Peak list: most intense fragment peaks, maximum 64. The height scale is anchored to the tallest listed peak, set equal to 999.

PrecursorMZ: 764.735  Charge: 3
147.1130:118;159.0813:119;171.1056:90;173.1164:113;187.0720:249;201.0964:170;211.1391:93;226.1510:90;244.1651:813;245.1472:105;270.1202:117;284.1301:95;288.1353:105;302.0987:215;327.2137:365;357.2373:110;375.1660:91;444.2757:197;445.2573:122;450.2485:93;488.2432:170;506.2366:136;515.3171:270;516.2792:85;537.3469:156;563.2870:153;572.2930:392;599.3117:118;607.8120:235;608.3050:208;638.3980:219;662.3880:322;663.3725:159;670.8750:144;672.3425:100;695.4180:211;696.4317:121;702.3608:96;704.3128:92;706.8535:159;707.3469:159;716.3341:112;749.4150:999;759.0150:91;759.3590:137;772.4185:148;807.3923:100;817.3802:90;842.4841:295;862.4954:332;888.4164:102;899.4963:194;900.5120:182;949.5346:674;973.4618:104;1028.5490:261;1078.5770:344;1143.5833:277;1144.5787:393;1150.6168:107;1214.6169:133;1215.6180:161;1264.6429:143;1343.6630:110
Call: VARPLTGFGEDAESLSFASLPK (firm)
PTMs: none | Molecular formula: C103H162N26O33 | Intensity explained: 65% | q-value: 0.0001 | Source protein: AP2 domain transcription factor AP2XII-1 (AP2XII1, S8EQW3) | Location: 500-521 | Precursor neutral mass: 2291.183 Da | Residues the ladder does not order: V1-R3, P4-L5, S19-L20
Fragment matches:
147.1130 y1 +K
244.1651 y2 +P
444.2757 y4 +SL
515.3171 y5 +A
662.3880 y6 +F
749.4150 y7 +S
862.4954 y8 +L
949.5346 y9 +S
1078.5770 y10 +E
1264.6429 y12 +DA
327.2137 b3 +VAR
537.3469 b5 +PL
638.3980 b6 +T
695.4180 b7 +G
842.4841 b8 +F
899.4963 b9 +G
1028.5490 b10 +E
1143.5833 b11 +D
572.2930 b11²⁺
1214.6169 b12 +A
607.8120 b12²⁺
1343.6630 b13 +E
672.3425 b13²⁺
563.2870 b11-H2O²⁺
706.8535 b14-H2O²⁺
807.3923 b16-NH3²⁺
187.0720 GE internal
302.0987 GED internal
516.2792 PLTGF internal
1215.6180 b12 isotope

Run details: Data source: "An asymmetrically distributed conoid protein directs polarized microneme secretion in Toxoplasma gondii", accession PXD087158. Origin (species): Toxoplasma gondii ME49. Recorded for this sample: extract: streptavidin enrichment of biotinylated proteins, in-gel tryptic digest. The peptides come from proteins digested with trypsin.